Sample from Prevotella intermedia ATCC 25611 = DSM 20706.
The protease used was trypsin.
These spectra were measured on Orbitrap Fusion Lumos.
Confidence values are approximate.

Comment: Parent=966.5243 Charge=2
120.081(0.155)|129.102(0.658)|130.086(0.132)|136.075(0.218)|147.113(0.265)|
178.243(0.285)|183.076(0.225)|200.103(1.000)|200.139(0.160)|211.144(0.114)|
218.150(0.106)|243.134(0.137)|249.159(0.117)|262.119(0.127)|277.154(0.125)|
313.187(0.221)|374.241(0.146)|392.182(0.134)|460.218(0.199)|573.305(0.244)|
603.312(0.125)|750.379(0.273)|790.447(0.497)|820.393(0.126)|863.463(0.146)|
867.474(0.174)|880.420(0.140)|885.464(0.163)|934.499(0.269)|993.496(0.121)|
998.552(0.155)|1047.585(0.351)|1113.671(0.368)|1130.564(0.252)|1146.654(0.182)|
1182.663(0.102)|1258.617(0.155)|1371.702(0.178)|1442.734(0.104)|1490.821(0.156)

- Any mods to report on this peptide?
  None to report.

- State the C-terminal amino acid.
  K, lysine.

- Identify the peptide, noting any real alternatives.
  AQIESEKVLALFNDNIK - 99%

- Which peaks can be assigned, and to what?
  imm F 120.081, y1-H2O 129.102, y1-NH3 130.086, y1 147.113, b2-NH3 183.076, b2 200.103, internal IE 243.134, internal FN 262.119, b3 313.187, y3 374.241, y5 603.312, y6 750.379, y7 863.463, b8 885.464, y8 934.499, b9 998.552, y9 1047.585, y10 1146.654, b11 1182.663, y13 1490.821

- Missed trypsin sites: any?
  Total missed: 1 (after K7).

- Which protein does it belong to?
  S-adenosylmethionine synthase (metK, A0A1P8JIW5), residues 230 to 246.

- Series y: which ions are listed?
  y1, y3, y5, y6, y7, y8, y9, y10 and y13.